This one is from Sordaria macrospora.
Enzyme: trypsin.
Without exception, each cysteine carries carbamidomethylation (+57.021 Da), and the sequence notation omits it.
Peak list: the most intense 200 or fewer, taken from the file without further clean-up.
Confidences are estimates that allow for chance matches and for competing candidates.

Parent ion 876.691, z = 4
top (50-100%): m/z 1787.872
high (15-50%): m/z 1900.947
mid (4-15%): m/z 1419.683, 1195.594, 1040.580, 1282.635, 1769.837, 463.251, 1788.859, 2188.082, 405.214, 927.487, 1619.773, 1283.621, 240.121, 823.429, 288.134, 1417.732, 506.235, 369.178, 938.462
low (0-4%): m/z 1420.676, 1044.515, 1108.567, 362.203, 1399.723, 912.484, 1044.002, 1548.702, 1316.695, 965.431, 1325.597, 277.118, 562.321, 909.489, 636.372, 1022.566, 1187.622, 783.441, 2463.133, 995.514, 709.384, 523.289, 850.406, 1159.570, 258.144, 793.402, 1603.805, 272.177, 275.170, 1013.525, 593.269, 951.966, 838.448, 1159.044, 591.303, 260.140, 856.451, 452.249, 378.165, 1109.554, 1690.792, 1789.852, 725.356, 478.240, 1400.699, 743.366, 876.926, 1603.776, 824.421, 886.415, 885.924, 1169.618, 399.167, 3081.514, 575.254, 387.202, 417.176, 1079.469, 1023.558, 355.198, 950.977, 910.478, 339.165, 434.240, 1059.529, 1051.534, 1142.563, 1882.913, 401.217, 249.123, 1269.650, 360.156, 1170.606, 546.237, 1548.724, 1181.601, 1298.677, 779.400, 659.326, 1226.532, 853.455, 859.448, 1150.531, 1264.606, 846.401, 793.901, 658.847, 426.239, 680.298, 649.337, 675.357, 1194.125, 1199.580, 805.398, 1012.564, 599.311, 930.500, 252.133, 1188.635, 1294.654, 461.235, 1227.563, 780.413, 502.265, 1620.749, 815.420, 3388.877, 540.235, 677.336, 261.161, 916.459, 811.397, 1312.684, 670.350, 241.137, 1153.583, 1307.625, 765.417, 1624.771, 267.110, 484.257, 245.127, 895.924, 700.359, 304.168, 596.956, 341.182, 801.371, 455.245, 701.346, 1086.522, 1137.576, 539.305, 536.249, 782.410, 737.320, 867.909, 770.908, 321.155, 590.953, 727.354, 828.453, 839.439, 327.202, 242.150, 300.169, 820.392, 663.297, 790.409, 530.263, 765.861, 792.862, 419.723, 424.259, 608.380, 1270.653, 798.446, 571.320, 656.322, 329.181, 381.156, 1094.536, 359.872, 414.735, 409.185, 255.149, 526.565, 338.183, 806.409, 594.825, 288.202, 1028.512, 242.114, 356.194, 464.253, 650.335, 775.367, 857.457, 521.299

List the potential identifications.
EKFPPGSIALFETWIPAAEHSSGLDNFVTSGAK
Assignment confidence: very strong
Close rivals: nothing close

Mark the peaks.
242.114,internal PGS
245.127,internal FP
249.123,internal FE-28
252.133,internal PPG
258.144,b2
260.140,internal TW-28
261.161,internal LF
267.110,internal EH
272.177,internal WI-28
275.170,y3
277.118,internal FE
288.134,internal TW
300.169,internal WI
329.181,internal GSIA
339.165,internal PPGS
355.198,y7^2
360.156,internal FET-18
362.203,y4
369.178,internal PAAE
378.165,internal FET
387.202,b3-18
399.167,internal ETW-18
401.217,internal TWI
405.214,b3
409.185,internal AAEH
417.176,internal ETW
419.723,b8-18^2
452.249,internal PPGSI
455.245,b9-18^2
463.251,y5
464.253,y5 isotope
484.257,b4-18
502.265,b4
506.235,internal PAAEH
523.289,internal PPGSIA
530.263,internal ETWI
562.321,y6
571.320,a5
593.269,internal PAAEHS
599.311,b5
658.847,b12^2
700.359,b13-18^2
701.346,y14-18^2
709.384,y7
725.356,b7-18
743.366,b7
765.861,y15-18^2
793.402,b14-18^2
793.901,b14-18^2 isotope
801.371,y16-18^2
823.429,y8
838.448,b8-18
839.439,b8-17
856.451,b8
857.457,b8 isotope
885.924,y18-17^2
909.489,b9-18
910.478,b9-17
927.487,b9
938.462,y9
950.977,y19^2
1022.566,b10-18
1040.580,b10
1044.002,y20^2
1051.534,y10
1094.536,y21^2
1108.567,y11
1150.531,y22-17^2
1159.044,y22^2
1169.618,b11-18
1170.606,b11-17
1187.622,b11
1188.635,b11 isotope
1195.594,y12
1264.606,y13-18
1282.635,y13
1298.677,b12-18
1316.695,b12
1399.723,b13-18
1400.699,b13-17
1417.732,b13
1419.683,y14
1420.676,y14 isotope
1548.702,y15
1603.805,b14
1619.773,y16
1690.792,y17
1769.837,y18-18
1787.872,y18
1882.913,y19-18
1900.947,y19
2188.082,y21
3081.514,y30-18

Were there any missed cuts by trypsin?
missed=1; after K2.